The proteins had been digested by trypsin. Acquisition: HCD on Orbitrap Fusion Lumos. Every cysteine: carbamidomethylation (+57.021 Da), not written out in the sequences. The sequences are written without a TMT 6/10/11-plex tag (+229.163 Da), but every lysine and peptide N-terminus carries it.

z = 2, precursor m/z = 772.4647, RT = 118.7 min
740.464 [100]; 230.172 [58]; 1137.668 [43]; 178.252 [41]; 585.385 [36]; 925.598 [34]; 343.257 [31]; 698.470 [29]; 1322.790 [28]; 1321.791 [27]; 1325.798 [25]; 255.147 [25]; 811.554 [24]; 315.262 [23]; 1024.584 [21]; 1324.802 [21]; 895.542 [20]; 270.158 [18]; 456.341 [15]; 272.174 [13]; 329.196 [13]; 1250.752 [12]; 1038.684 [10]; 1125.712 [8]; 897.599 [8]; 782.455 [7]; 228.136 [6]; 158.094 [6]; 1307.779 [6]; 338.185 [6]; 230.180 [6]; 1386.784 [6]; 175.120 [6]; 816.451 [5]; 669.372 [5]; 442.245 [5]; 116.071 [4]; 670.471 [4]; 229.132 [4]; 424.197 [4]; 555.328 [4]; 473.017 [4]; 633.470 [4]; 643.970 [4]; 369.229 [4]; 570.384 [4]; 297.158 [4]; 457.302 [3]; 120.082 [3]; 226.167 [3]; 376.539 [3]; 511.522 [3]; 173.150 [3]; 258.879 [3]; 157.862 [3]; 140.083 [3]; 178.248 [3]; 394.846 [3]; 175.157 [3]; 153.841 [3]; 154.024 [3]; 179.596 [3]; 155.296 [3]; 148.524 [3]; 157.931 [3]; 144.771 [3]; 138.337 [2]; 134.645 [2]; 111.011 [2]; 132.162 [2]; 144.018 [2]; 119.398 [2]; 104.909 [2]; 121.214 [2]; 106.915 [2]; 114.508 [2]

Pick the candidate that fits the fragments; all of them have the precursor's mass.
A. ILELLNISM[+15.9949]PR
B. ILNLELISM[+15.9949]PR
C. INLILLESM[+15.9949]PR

(A)
The b and y ions that match come to 10 for A, 8 for B and 7 for C.

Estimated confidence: 99%
Peak annotations: {"158.094": "y1-NH3", "175.120": "y1", "230.172": "cleaved tag", "255.147": "y2-NH3", "272.174": "y2", "315.262": "a1", "343.257": "b1", "442.245": "y4-CH4SO", "456.341": "b2", "555.328": "y5-CH4SO", "585.385": "b3", "669.372": "y6-CH4SO", "670.471": "a4", "698.470": "b4", "740.464": "prec-CH4SO++", "782.455": "y7-CH4SO", "811.554": "b5", "895.542": "y8-CH4SO", "897.599": "a6", "925.598": "b6", "1024.584": "y9-CH4SO", "1038.684": "b7", "1125.712": "b8", "1137.668": "y10-CH4SO"}